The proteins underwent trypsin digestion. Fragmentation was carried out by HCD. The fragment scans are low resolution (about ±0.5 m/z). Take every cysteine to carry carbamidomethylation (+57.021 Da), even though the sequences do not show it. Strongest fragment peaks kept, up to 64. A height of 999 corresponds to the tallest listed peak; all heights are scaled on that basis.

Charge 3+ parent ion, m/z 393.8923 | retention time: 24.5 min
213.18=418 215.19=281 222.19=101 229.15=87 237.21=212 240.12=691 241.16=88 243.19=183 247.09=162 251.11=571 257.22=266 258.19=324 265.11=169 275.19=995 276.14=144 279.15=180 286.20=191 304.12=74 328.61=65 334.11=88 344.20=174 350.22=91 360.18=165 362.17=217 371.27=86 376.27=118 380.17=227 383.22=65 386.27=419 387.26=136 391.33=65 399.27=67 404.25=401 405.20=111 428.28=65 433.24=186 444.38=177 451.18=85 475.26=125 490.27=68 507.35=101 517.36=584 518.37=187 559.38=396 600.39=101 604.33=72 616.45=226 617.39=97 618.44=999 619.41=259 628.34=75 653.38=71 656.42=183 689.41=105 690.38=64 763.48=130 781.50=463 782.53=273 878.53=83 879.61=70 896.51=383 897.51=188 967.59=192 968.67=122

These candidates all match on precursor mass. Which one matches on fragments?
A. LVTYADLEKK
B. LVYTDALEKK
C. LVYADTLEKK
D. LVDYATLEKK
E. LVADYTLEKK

E (LVADYTLEKK).

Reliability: 99%
Identified fragments: b2 = 213.18, y2-18 = 257.22, y2-17 = 258.19, y2 = 275.19, a4 = 371.27, y3-18 = 386.27, y6^2 = 391.33, b4 = 399.27, y3 = 404.25, y3 M+1 = 405.20, b8-18^2 = 444.38, y4 = 517.36, y4 M+1 = 518.37, y5 = 618.44, y5 M+1 = 619.41, y6-18 = 763.48, y6 = 781.50, y6 M+1 = 782.53, y7-18 = 878.53, y7 = 896.51, y7 M+1 = 897.51, y8 = 967.59, y8 M+1 = 968.67